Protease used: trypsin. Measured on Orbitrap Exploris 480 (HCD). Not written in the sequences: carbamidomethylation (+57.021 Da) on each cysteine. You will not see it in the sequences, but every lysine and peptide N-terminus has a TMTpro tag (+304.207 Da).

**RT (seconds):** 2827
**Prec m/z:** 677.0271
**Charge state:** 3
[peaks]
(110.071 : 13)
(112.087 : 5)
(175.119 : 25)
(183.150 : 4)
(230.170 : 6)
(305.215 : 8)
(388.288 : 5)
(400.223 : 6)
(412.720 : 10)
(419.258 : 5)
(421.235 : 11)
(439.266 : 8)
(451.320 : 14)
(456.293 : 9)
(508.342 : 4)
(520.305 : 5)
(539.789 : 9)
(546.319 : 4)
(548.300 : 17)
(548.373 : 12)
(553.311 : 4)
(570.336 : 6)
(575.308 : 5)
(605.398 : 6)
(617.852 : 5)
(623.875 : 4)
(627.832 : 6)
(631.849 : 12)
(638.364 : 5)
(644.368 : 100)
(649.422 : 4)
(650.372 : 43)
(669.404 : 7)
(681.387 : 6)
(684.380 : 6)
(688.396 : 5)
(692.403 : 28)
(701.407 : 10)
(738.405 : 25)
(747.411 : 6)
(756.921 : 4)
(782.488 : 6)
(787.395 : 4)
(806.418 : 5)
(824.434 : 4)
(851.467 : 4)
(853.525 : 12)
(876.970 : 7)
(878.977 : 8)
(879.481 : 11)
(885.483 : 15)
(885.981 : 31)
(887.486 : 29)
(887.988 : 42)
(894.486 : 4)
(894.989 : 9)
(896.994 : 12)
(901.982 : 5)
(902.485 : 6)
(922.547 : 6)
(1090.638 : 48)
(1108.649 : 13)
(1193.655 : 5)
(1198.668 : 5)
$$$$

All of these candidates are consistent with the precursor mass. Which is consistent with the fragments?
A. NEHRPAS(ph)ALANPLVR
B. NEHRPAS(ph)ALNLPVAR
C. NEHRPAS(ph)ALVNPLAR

C
Match counts for b and y ions: 7 for A, 7 for B and 10 for C.

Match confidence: firm
Identified fragments:
110.071 Imm-H
112.087 Imm-R-NH3
175.119 y1
305.215 intact tag
412.720 b4-NH3²⁺
419.258 b1
421.235 b4²⁺
439.266 y4-NH3
456.293 y4
520.305 a2
539.789 b7-H3PO4²⁺
548.300 b2
553.311 y5-NH3
570.336 y5
575.308 b8-H3PO4²⁺
623.875 y12-H3PO4²⁺
631.849 b9-H3PO4²⁺
644.368 precursor-H3PO4³⁺
669.404 y6
681.387 b10-H3PO4²⁺
692.403 y13-H3PO4²⁺
738.405 b11-H3PO4²⁺
756.921 y14-H3PO4²⁺
782.488 y7
787.395 b11²⁺
824.434 b4-NH3
853.525 y8
922.547 y9-H3PO4
1090.638 y11-H3PO4